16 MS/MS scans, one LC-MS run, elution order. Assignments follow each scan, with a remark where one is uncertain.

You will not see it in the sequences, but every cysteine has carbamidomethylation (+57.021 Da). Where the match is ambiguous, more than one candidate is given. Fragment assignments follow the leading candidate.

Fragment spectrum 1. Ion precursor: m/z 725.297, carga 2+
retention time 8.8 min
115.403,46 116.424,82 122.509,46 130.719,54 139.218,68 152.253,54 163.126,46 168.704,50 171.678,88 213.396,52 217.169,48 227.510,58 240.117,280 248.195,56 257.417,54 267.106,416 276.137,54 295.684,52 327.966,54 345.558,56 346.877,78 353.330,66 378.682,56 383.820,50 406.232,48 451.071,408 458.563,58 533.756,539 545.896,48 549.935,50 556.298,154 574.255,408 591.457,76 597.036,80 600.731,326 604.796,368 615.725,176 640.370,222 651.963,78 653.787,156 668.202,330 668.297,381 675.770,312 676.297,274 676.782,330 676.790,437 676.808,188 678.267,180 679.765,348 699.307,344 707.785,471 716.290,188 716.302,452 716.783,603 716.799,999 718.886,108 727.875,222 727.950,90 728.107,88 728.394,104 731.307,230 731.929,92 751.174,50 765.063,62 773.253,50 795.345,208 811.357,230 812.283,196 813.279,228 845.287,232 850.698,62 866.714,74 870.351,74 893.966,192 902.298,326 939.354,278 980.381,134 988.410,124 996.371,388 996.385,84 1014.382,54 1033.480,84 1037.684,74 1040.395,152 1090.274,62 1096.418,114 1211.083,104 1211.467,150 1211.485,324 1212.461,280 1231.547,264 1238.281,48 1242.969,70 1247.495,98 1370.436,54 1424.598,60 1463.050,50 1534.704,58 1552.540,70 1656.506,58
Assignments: precursor-H3PO4++ = 676.297 | precursor-H2O++ = 716.290 | precursor-NH3++ = 716.783 | b7 = 731.307 | y8 = 939.354 | y9 = 996.385 | y11 = 1211.467
Call: THSQGGYGSQGY[+79.9663]K [fairly high]

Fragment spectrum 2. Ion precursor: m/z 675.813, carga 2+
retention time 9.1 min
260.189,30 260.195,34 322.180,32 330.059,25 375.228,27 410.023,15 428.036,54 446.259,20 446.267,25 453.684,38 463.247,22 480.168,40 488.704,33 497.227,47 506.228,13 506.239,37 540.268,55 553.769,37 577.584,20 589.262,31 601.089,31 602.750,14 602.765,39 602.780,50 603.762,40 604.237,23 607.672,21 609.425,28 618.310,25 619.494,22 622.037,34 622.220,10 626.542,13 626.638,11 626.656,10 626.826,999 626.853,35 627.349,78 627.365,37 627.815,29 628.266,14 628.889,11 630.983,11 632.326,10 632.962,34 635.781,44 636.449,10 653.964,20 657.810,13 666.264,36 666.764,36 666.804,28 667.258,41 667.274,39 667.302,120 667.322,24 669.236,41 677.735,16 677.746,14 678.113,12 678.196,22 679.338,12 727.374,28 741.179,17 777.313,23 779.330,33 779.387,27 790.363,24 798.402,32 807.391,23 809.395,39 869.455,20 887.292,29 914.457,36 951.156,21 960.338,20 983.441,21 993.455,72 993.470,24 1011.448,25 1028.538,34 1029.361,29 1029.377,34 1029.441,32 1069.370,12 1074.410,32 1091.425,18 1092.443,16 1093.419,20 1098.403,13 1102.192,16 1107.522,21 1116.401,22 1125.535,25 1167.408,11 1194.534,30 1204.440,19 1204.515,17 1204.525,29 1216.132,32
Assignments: y2 = 260.195 | y3 = 375.228 | y4 = 446.259 | b9++ = 488.704 | b10-H3PO4++ = 497.227 | b11-H3PO4++ = 553.769 | b11++ = 602.765 | precursor-H3PO4++ = 626.826 | precursor-H2O++ = 666.804 | precursor-NH3++ = 667.302 | b7-H3PO4 = 679.338 | b7 = 777.313 | y7 = 798.402 | b8-H3PO4 = 807.391 | y8 = 869.455 | b10-H3PO4 = 993.455 | b10-NH3 = 1074.410 | b10 = 1091.425 | y11 = 1194.534 | b11 = 1204.515
Call: RSAS[+79.9663]ASHQADIK [low]; or RS[+79.9663]ASASHQADIK [very low]
Positional isomers that this scan does not fully resolve.

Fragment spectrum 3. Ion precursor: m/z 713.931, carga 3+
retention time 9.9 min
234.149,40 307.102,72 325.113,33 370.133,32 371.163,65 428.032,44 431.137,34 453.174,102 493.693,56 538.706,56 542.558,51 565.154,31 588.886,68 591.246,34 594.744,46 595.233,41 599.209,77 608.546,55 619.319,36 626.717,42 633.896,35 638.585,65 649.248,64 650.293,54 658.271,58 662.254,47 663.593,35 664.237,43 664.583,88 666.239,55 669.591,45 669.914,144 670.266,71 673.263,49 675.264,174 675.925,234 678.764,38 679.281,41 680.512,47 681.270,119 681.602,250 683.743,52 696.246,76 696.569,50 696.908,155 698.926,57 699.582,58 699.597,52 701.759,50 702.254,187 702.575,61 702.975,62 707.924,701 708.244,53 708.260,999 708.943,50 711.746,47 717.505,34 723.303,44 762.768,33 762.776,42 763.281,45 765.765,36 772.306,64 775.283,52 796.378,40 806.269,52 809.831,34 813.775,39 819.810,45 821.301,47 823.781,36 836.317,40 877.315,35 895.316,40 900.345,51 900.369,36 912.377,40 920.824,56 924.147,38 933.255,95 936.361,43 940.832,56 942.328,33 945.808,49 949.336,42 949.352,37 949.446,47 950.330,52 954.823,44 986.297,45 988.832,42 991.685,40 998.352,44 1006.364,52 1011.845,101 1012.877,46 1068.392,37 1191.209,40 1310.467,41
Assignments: y2 = 234.149 | b4-NH3 = 370.133 | y8-H2O++ = 453.174 | b6-NH3 = 599.209 | precursor-H3PO4+++ = 681.270 | precursor-H3PO4+++ iso1 = 681.602 | precursor-H2O+++ = 707.924 | precursor-NH3+++ = 708.260 | y12++ = 762.776 | y12++ iso1 = 763.281 | y7 = 836.317 | y14++ = 877.315 | y15++ = 920.824 | y16-NH3++ = 940.832 | y16++ = 949.336 | b17-NH3++ = 988.832 | y17++ = 1006.364
Call: QNGSNDSDRY[+79.9663]SDNEEDSK [low]; or QNGSNDSDRYS[+79.9663]DNEEDSK [very low]; or QNGSNDS[+79.9663]DRYSDNEEDSK [very low]; or QNGSNDSDRYSDNEEDS[+79.9663]K [very low]
Positional isomers that this scan does not fully resolve.

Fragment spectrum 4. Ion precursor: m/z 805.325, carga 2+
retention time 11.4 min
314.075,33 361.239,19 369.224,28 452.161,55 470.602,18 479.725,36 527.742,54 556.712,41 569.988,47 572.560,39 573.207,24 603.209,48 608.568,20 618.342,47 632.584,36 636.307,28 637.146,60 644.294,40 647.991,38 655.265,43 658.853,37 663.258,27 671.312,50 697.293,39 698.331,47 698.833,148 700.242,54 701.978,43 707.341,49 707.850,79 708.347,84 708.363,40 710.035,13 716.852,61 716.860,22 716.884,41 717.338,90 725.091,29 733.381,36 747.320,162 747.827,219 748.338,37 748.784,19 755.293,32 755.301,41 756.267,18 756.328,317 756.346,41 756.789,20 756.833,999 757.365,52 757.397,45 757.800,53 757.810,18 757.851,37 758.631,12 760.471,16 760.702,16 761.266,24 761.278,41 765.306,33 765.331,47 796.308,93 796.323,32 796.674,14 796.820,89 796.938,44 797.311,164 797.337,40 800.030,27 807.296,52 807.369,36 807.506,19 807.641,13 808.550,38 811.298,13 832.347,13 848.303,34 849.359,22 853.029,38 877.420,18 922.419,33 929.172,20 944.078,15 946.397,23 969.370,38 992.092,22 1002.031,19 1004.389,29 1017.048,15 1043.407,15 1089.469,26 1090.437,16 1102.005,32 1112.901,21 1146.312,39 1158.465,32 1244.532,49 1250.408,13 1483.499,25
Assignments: b4 = 452.161 | b7 = 663.258 | precursor-H3PO4++ = 756.328 | y7 = 761.266 | precursor-H2O++ = 796.308 | y8 = 848.303 | b9 = 849.359 | y10 = 1004.389 | y11-H2O = 1043.407 | y12 = 1158.465
Call: GRAS[+79.9663]PGGVSTSSS[+79.9663]DGK [low]; or GRAS[+79.9663]PGGVSTSS[+79.9663]SDGK [very low]; or GRAS[+79.9663]PGGVSTS[+79.9663]SSDGK [very low]; or GRAS[+79.9663]PGGVST[+79.9663]SSSDGK [very low]
Positional isomers that this scan does not fully resolve.

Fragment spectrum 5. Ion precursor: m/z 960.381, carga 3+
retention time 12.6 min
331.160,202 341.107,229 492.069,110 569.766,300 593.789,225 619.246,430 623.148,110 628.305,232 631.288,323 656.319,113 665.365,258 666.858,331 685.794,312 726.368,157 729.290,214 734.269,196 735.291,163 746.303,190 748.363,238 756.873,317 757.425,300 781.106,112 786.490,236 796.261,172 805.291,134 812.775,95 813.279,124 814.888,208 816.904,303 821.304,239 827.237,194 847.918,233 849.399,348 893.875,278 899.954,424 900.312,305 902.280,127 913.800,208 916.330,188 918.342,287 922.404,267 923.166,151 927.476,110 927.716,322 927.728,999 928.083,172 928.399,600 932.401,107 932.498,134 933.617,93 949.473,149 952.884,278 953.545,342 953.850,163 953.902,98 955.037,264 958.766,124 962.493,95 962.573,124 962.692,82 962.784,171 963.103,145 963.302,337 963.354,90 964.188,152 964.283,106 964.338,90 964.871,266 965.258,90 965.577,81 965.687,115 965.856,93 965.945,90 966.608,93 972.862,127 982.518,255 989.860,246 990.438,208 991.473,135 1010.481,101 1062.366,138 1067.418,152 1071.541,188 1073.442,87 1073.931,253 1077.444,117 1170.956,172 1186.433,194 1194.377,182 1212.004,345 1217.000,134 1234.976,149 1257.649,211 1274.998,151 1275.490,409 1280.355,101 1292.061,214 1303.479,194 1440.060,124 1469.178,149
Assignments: b3 = 331.160 | b6 = 619.246 | y11++ = 628.305 | b7 = 734.269 | y13-NH3++ = 748.363 | y13++ = 756.873 | b14++ = 812.775 | b14++ iso1 = 813.279 | b8 = 821.304 | precursor-H3PO4+++ = 927.716 | y16-H3PO4++ = 932.401 | y8-H2O = 949.473 | y16-NH3++ = 972.862 | y18++ = 1073.442 | y22++ = 1274.998 | y22++ iso1 = 1275.490 | precursor++ = 1440.060
Call: KSDGACDSPS[+79.9663]S[+79.9663]DKENSSQIAQDHQK [low]; or KSDGACDSPSSDKENS[+79.9663]S[+79.9663]QIAQDHQK [very low]; or KSDGACDS[+79.9663]PS[+79.9663]SDKENSSQIAQDHQK [very low]
Positional isomers that this scan does not fully resolve.

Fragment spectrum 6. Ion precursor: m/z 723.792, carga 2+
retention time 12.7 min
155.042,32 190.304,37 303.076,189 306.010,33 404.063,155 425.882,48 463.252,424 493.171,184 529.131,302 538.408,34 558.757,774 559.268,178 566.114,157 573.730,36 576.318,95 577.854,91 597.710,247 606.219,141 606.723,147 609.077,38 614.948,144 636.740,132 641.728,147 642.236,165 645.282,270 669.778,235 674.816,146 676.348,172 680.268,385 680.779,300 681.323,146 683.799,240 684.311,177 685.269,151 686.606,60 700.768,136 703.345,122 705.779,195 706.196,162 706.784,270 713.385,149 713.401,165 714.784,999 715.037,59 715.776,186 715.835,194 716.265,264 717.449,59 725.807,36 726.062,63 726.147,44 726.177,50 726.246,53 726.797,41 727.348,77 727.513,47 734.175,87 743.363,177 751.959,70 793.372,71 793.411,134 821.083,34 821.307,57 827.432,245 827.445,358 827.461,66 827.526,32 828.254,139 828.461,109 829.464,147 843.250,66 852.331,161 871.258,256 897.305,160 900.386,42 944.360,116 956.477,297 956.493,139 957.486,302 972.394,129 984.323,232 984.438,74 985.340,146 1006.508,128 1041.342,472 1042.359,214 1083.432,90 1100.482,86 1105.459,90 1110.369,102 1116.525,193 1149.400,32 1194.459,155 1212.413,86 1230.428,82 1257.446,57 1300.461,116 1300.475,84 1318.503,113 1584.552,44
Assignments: a2 = 303.076 | y5 = 463.252 | y10++ = 558.757 | b10-H2O++ = 606.219 | b10-H2O++ iso1 = 606.723 | b11-H2O++ = 641.728 | b11-NH3++ = 642.236 | y11++ = 680.268 | y7 = 713.401 | precursor-H2O++ = 714.784 | b5 = 734.175 | y8 = 827.432 | a6 = 843.250 | b6 = 871.258 | y9 = 956.477 | y9 iso1 = 957.486 | b7 = 984.323 | b8 = 1041.342 | b9-H2O = 1110.369 | y10 = 1116.525 | b10-NH3 = 1212.413 | b11 = 1300.461
Call: SY[+79.9663]CENHLGSTAK [high]

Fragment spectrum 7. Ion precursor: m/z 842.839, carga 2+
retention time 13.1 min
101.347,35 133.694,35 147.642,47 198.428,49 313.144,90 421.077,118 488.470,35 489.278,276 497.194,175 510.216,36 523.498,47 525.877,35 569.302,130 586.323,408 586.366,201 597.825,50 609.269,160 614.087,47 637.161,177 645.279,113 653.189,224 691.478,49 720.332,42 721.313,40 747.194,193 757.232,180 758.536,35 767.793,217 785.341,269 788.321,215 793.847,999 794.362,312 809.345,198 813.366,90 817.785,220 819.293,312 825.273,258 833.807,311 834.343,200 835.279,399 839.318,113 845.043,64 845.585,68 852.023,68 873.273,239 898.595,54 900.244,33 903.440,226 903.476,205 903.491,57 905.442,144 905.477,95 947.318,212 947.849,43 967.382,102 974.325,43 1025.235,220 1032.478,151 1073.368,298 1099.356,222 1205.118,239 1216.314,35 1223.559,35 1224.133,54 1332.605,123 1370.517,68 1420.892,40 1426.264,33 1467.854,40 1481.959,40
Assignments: y5-NH3 = 569.302 | y5 = 586.323 | b6 = 653.189 | precursor-H3PO4++ = 793.847 | y8 = 903.440 | y9 = 1032.478 | b10 = 1099.356 | y12 = 1332.605
Call: QS[+79.9663]GDGQESTEPVENK [fairly high]

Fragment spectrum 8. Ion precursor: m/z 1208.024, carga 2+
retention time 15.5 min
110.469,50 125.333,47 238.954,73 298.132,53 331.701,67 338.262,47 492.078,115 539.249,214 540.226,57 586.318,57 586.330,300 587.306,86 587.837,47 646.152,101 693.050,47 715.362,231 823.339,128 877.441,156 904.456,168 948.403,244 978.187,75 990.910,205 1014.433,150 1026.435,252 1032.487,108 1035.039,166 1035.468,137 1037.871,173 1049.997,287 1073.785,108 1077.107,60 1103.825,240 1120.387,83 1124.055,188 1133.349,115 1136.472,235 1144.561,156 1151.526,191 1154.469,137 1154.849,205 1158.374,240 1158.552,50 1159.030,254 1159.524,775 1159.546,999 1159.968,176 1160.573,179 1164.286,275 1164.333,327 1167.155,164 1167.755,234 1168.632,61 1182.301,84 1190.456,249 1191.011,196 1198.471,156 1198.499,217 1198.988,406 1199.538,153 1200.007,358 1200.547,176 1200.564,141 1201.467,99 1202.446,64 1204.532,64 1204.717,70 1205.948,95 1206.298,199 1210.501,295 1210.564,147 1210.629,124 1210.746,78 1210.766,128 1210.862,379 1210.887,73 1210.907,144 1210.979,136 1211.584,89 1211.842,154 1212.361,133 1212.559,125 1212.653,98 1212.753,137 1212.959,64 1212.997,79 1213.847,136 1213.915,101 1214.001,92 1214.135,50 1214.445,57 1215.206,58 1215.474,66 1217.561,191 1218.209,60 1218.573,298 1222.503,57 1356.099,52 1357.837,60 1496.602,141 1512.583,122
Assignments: y5 = 586.318 | y6 = 715.362 | y9 = 1032.487 | precursor-H3PO4++ = 1159.030 | b11 = 1198.471 | y11-NH3 = 1200.547 | y11 = 1217.561 | b14 = 1512.583
Call: S[+79.9663]TVTGERQSGDGQESTEPVENK [medium]; or ST[+79.9663]VTGERQSGDGQESTEPVENK [very low]
Positional isomers that this scan does not fully resolve.

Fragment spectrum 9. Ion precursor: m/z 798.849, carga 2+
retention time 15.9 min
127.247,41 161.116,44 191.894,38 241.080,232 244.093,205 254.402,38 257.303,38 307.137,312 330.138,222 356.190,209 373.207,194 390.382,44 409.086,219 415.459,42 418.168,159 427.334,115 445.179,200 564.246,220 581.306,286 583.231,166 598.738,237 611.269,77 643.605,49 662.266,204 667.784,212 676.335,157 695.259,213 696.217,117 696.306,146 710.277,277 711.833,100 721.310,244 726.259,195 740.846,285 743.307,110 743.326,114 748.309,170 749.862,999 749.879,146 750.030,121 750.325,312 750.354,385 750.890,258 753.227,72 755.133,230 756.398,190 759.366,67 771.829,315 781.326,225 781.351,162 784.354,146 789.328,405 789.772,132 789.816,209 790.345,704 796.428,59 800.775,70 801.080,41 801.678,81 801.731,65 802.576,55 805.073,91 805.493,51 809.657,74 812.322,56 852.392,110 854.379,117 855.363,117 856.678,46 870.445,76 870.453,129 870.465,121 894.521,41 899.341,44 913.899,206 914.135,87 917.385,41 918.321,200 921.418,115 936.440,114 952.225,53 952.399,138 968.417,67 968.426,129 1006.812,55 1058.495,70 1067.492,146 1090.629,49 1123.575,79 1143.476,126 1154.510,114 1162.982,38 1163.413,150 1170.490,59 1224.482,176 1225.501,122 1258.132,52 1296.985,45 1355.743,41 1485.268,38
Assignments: y3 = 373.207 | b6-H2O = 611.269 | y5 = 696.306 | b7 = 743.326 | precursor-H3PO4++ = 749.862 | y7-H3PO4 = 756.398 | precursor-NH3++ = 790.345 | y7 = 854.379 | y8-H3PO4 = 870.445 | y8 = 968.417 | y9 = 1067.492 | y10 = 1154.510 | b11 = 1224.482
Call: [-17.0265]-QTETSVNASRS[+79.9663]PEK [medium]; or [-17.0265]-QTETSVNAS[+79.9663]RSPEK [very low]
Positional isomers that this scan does not fully resolve.

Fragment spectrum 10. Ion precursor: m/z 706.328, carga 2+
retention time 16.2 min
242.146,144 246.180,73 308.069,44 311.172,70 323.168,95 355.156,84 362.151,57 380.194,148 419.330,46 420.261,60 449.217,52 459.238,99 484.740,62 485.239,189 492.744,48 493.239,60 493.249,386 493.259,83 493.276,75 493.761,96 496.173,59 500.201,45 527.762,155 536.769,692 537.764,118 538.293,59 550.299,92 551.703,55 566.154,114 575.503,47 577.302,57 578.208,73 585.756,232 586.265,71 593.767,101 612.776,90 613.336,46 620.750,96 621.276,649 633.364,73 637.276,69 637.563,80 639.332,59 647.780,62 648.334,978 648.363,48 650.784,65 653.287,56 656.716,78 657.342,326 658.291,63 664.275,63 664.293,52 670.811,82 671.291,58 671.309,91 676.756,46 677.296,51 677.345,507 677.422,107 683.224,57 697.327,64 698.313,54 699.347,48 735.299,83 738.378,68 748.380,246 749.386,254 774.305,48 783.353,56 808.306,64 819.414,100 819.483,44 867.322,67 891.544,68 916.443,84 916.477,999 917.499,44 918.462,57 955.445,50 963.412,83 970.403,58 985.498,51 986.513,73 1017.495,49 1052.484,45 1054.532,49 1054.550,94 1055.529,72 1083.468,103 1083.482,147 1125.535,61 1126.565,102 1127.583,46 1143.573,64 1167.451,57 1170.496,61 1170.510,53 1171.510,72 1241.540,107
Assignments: b3 = 242.146 | y2 = 246.180 | b4-H2O = 311.172 | y10-H3PO4++ = 493.249 | b5 = 496.173 | y11-H3PO4++ = 536.769 | y11++ = 585.756 | y12++ = 621.276 | precursor-H3PO4++ = 657.342 | b7 = 664.275 | y13++ = 670.811 | y13++ iso1 = 671.309 | y6 = 677.345 | precursor-H2O++ = 697.327 | b8 = 735.299 | b9-H3PO4 = 738.378 | y7 = 748.380 | y8 = 819.414 | y9 = 916.477 | y10-H3PO4 = 985.498 | y10 = 1083.468 | y12-H3PO4 = 1143.573 | y11 = 1170.510 | y11 iso1 = 1171.510 | y12 = 1241.540
Call: AVASS[+79.9663]PAATNSEVK [high]

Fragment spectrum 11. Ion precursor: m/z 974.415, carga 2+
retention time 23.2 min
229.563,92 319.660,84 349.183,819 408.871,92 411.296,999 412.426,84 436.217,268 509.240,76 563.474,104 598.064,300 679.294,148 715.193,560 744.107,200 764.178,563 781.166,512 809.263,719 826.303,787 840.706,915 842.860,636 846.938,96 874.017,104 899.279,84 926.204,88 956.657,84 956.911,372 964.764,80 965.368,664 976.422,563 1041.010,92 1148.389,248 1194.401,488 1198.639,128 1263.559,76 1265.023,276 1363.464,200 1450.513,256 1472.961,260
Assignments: y3 = 349.183 | b4 = 411.296 | y4 = 436.217 | y6 = 679.294 | y12 = 1363.464 | y13 = 1450.513
Call: VVVISSSEDS[+79.9663]DAENSSSR [medium]; or VVVISSS[+79.9663]EDSDAENSSSR [very low]
Positional isomers that this scan does not fully resolve.

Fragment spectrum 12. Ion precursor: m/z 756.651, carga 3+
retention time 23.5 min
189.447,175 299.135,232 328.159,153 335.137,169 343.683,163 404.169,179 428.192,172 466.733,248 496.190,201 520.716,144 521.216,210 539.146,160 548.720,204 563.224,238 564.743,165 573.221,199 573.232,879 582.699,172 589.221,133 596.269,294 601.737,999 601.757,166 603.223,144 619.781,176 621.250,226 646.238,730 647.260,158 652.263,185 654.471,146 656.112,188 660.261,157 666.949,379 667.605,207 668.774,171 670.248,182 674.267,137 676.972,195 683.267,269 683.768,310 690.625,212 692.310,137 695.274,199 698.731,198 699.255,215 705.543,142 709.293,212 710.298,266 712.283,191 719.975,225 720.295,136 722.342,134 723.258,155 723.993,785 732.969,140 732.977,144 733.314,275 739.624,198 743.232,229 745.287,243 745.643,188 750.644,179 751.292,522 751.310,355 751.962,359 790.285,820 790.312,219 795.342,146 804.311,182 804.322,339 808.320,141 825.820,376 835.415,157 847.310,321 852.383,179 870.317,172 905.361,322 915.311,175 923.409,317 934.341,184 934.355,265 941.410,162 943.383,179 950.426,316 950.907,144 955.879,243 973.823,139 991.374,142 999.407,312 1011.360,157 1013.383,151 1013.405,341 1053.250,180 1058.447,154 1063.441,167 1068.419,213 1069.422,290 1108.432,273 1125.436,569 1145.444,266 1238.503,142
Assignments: b5 = 328.159 | y9++ = 466.733 | b13++ = 582.699 | y22+++ = 709.293 | y14++ = 722.342 | precursor-H3PO4+++ = 723.993 | y23+++ = 732.969 | precursor-H2O+++ = 750.644 | y8 = 835.415 | y20-H3PO4++ = 950.426 | y20++ = 999.407 | y22++ = 1063.441 | b15-H3PO4 = 1238.503
Call: AAGAGGS[+79.9663]GSESDHTAPSGVGSSWR [low]; or AAGAGGSGS[+79.9663]ESDHTAPSGVGSSWR [very low]; or AAGAGGSGSESDHT[+79.9663]APSGVGSSWR [very low]; or AAGAGGSGSES[+79.9663]DHTAPSGVGSSWR [very low]
Positional isomers that this scan does not fully resolve.

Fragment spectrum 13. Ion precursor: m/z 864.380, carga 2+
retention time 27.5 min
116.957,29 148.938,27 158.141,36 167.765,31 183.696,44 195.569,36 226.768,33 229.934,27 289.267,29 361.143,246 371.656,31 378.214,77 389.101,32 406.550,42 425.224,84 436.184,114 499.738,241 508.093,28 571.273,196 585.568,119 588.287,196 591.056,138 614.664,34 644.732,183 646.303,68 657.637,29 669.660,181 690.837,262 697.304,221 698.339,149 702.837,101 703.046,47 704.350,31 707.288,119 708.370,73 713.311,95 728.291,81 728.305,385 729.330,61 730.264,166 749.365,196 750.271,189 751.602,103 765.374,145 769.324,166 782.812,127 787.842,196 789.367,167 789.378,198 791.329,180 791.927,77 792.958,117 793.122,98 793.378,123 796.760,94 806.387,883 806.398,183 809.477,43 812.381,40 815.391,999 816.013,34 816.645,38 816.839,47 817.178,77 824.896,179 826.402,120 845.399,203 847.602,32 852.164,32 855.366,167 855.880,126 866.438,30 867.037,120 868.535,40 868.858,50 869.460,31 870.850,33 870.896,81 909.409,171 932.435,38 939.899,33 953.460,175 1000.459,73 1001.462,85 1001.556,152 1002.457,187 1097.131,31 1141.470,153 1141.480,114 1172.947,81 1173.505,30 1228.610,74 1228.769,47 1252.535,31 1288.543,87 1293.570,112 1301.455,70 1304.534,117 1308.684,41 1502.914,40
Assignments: y3 = 425.224 | y4 = 588.287 | y12-H3PO4++ = 698.339 | int(PNNSYM) = 707.288 | b6 = 728.305 | b13-NH3++ = 782.812 | y6 = 789.367 | b13++ = 791.329 | precursor-H3PO4++ = 815.391 | y8 = 1000.459 | y8 iso1 = 1001.462
Call: YATS[+79.9663]PKPNNSYMFK [medium]; or YAT[+79.9663]SPKPNNSYMFK [very low]
Positional isomers that this scan does not fully resolve.

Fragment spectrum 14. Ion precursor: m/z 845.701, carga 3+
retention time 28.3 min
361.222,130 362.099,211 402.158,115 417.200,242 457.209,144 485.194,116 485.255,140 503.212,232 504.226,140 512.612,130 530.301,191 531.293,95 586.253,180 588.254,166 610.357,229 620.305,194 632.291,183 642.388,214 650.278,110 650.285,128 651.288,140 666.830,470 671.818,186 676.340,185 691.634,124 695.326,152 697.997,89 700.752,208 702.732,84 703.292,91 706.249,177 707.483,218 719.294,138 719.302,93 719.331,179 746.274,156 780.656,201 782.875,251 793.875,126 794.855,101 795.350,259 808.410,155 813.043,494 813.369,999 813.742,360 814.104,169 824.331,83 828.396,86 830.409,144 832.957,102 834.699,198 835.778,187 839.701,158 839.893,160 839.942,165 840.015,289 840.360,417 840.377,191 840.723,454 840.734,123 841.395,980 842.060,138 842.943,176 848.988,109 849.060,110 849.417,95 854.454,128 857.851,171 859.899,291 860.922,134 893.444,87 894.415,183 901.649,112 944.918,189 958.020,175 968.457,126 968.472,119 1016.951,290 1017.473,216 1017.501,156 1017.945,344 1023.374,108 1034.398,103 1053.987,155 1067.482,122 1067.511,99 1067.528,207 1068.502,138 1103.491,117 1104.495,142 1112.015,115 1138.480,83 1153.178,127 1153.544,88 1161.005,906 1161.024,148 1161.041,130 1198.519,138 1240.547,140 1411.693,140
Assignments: y3 = 361.222 | b4 = 402.158 | b5-H2O = 485.194 | b5 = 503.212 | y6-H2O = 610.357 | b6 = 650.278 | b7-H3PO4 = 719.302 | y14++ = 782.875 | precursor-H3PO4+++ = 813.043 | precursor-H2O+++ = 839.701 | precursor-NH3+++ = 840.015 | y16++ = 859.899 | y17-H3PO4++ = 894.415 | y18++ = 1016.951 | y20-H3PO4++ = 1053.987 | y19++ = 1067.482
Call: SQDATFS[+79.9663]PGSEQAEKS[+79.9663]PGPIVSR [medium]; or SQDATFS[+79.9663]PGS[+79.9663]EQAEKSPGPIVSR [very low]
Positional isomers that this scan does not fully resolve.

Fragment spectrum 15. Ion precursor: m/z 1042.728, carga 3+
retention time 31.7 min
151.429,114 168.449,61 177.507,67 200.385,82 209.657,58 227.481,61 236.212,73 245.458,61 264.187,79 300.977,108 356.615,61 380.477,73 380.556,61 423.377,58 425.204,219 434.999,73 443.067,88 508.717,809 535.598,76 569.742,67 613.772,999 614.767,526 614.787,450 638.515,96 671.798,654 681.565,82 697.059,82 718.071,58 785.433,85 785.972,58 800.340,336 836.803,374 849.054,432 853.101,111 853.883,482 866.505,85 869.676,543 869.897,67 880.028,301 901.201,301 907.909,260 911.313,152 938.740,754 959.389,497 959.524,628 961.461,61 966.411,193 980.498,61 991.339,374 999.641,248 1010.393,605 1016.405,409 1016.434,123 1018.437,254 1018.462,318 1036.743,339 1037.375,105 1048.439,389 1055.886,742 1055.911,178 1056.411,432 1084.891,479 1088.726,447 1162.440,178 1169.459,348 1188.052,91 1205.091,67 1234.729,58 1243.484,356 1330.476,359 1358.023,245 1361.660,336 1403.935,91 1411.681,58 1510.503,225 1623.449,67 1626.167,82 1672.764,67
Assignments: y3 = 425.204 | y8++ = 508.717 | y10++ = 613.772 | y13++ = 800.340 | y7 = 959.389 | y8 = 1016.405 | precursor-H2O+++ = 1036.743 | b13-H3PO4 = 1243.484 | b15-NH3 = 1510.503
Call: GDS[+79.9663]GVDTQNSEGNADEEDPLGPNCYYDK [very low]; or GDSGVDTQNS[+79.9663]EGNADEEDPLGPNCYYDK [very low]; or GDSGVDT[+79.9663]QNSEGNADEEDPLGPNCYYDK [very low]
Positional isomers that this scan does not fully resolve.

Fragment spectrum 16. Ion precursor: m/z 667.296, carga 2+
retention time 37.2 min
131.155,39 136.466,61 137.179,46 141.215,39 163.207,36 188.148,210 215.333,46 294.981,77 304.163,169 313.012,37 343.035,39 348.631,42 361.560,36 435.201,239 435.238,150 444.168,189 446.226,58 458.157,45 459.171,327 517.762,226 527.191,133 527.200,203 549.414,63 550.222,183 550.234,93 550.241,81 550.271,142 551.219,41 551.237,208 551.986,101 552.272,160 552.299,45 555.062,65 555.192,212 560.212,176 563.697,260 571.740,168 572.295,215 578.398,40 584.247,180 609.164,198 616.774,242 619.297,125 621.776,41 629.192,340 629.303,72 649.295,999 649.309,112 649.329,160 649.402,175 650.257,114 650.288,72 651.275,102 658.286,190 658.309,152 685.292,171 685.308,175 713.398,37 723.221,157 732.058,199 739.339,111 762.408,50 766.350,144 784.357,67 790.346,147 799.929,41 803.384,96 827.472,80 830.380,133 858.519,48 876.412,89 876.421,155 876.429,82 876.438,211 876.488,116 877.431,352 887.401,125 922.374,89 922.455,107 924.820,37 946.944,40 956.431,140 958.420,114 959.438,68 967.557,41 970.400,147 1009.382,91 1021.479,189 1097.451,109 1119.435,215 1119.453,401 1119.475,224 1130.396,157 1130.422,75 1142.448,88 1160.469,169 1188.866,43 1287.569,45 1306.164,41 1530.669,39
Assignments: y2 = 304.163 | y3 = 435.201 | y4 = 550.234 | y8-H2O++ = 551.219 | b4-NH3 = 555.192 | int(IY[+79.9663]NL) = 584.247 | y9++ = 616.774 | y5 = 649.295 | precursor-H2O++ = 658.286 | b5 = 685.292 | b6-H2O = 766.350 | b6 = 784.357 | y7 = 876.421 | y8 = 1119.453 | b9-NH3 = 1142.448
Call: TIY[+79.9663]NLVDMER [high]

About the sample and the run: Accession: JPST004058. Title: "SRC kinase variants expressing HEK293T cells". The sample was taken from Homo sapiens. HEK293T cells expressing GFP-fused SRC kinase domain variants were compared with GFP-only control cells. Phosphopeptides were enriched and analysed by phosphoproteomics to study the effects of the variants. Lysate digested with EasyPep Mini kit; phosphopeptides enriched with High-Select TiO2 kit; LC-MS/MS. Sample conditions: strain: HEK293T; material: cell lysate; extract: TiO2 phosphopeptide enrichment. Digestion: trypsin.